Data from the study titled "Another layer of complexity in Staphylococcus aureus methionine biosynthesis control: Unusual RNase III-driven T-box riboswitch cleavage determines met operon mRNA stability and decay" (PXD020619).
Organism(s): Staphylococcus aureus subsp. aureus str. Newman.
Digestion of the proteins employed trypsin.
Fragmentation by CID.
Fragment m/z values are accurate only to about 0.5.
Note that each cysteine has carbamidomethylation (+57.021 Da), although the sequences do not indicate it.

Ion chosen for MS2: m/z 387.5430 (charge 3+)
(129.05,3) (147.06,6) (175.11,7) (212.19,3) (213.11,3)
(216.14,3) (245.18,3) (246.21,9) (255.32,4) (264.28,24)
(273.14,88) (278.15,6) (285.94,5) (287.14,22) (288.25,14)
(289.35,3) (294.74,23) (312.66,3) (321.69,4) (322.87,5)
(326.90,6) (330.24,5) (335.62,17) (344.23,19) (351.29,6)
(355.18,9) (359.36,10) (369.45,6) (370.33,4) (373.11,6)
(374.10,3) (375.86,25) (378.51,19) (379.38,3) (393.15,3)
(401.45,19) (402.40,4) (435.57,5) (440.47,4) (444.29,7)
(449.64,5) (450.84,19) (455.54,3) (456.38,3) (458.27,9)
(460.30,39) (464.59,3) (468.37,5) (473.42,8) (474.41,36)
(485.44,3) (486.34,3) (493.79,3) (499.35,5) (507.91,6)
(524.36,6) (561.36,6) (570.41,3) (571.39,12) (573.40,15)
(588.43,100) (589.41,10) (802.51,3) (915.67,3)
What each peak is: 246.21 (y2), 359.36 (y3), 474.41 (y4), 588.43 (y5), 294.74 (y5++), 351.29 (y6++), 473.42 (y8++), 216.14 (b2), 460.30 (b4), 573.40 (b5), 287.14 (b5++), 344.23 (b6++), 802.51 (b7), 915.67 (b8), 458.27 (b8++), 507.91 (b9++), 456.38 (y4-H2O), 570.41 (y5-H2O), 571.39 (y5-NH3), 589.41 (y5 isotope)
Interpretation: SKDEINDLVK, probability 0.99
Mods: none
Molecular formula: C49H85N13O19
Matched intensity: 47%
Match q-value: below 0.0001
Observed mass: 1159.607 Da
Order not fixed by the main ion series: S1-K2, D3-E4